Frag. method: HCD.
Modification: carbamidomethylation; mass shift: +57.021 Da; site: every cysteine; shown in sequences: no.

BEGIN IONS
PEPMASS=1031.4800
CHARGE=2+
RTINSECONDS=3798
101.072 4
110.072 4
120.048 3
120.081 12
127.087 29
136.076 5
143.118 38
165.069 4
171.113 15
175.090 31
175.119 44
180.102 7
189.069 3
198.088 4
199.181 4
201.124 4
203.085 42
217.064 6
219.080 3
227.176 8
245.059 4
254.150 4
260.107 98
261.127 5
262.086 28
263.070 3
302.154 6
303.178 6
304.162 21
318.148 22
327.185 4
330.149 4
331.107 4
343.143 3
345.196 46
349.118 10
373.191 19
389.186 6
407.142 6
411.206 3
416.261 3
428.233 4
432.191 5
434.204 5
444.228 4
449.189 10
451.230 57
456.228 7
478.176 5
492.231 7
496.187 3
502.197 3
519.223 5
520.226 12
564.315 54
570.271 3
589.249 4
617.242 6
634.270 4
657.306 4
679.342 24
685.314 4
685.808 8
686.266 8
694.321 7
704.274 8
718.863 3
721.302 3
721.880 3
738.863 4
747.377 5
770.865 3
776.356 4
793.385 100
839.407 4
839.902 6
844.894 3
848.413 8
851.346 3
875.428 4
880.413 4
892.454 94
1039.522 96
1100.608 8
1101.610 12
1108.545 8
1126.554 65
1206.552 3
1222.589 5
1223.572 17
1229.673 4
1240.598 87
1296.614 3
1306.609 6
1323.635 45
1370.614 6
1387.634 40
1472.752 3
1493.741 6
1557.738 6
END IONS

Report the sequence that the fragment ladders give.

Precursor neutral mass is 2060.945 Da (m/z 1031.4800, charge state 2+).

Stepping through the y ions from the C-terminus, beginning from water plus a proton (19.018):
y1 175.119: +156.101 = R
y2 304.162: +129.043 = E
y3 451.230: +147.068 = F
y4 564.315: +113.085 = L/I
y5 679.342: +115.027 = D
y6 793.385: +114.043 = N
y7 892.454: +99.069 = V
y8 1039.522: +147.068 = F
y9 1126.554: +87.032 = S
y10 1240.598: +114.044 = N
y11 1387.634: +147.036 = M(+15.99)
y13 1557.738: +170.104 = a gap that fits A + V, or G + L/I (order open)
Final y -> MH+: 504.21 = a gap that this step does not resolve

The steps fix <gap 504.21><gap 170.104>M[Oxidation]NSFVNDLFER, where a mass stands for residues that they leave open. Each L may be isoleucine.

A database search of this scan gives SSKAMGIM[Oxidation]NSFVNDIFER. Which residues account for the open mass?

The gap of 504.21 is SSKAM, calculated 504.237.
The gap of 170.104 is GI, calculated 170.106.
Whole peptide: calculated 2060.966 Da, measured 2060.945.

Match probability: 90%
Assignments: imm F at 120.08 | int. GI-CO at 143.12 | int. GI at 171.11 | int. AM-CO at 175.09 | y1 at 175.12 | int. MG at 189.07 | int. AM at 203.09 | int. AMG at 260.11 | int. IM[Oxidation] at 261.13 | int. M[Oxidation]N at 262.09 | int. MGI at 302.15 | y2 at 304.16 | int. GIM[Oxidation] at 318.15 | int. M[Oxidation]NS-H2O at 331.11 | int. M[Oxidation]NS at 349.12 | int. AMGI at 373.19 | int. GIM[Oxidation]N at 432.19 | y3-NH3 at 434.20 | int. MGIM[Oxidation] at 449.19 | y3 at 451.23 | int. M[Oxidation]NSF at 496.19 | y4 at 564.32 | y5 at 679.34 | y11-H2O++ at 685.31 | y11-NH3++ at 685.81 | y11++ at 694.32 | y13-NH3++ at 770.87 | y6-NH3 at 776.36 | y6 at 793.39 | y14++ at 844.89 | y15-CH4SO++ at 848.41 | y7-NH3 at 875.43 | y15++ at 880.41 | y7 at 892.45 | y8 at 1039.52 | y9-H2O at 1108.55 | y9 at 1126.55 | y10-H2O at 1222.59 | y10-NH3 at 1223.57 | y10 at 1240.60 | y11-CH4SO at 1323.64 | y11-NH3 at 1370.61 | y11 at 1387.63 | y13-CH4SO at 1493.74 | y13 at 1557.74